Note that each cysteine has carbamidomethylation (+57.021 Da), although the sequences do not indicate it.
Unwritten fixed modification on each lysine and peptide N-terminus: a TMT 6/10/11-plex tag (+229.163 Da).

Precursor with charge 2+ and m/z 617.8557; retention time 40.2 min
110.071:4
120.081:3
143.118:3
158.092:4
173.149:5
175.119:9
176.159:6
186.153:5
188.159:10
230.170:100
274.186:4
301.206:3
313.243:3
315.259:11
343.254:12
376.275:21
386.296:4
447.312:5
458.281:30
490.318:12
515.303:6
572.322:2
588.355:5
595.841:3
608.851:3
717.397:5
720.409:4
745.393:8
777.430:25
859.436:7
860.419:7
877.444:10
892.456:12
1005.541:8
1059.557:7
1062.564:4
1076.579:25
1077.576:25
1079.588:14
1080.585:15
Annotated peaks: 376.275 is y1 | 490.318 is y2 | 720.409 is y4 | 777.430 is y5 | 892.456 is y6 | 343.254 is b1 | 458.281 is b2 | 515.303 is b3 | 745.393 is b5 | 859.436 is b6 | 315.259 is a1 | 717.397 is a5 | 608.851 is p-H2O²⁺ | 230.170 is cleaved tag
Call: LDGTENK [98%]
Monoisotopic mass: 1233.6971 Da
Precursor mass error: -0.2 ppm
Intensity explained: 57%
Cleavages seen: 5 of 6
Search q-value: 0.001
Species: Drosophila melanogaster
Neutral mass: 1233.697 Da
Order not fixed by the main ion series: T4-E5

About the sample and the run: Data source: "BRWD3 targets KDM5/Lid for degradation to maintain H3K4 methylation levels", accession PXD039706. The analysed material came from Drosophila melanogaster. Sample details: material: embryos; time: 18-24 h after egg laying; extract: anti-HA immunoprecipitation; mixed conditions: BRWD3-HA IP and Oregon-R control IP, 3 replicates each. The protease used was trypsin. Instrument: Orbitrap Fusion; fragmentation: HCD.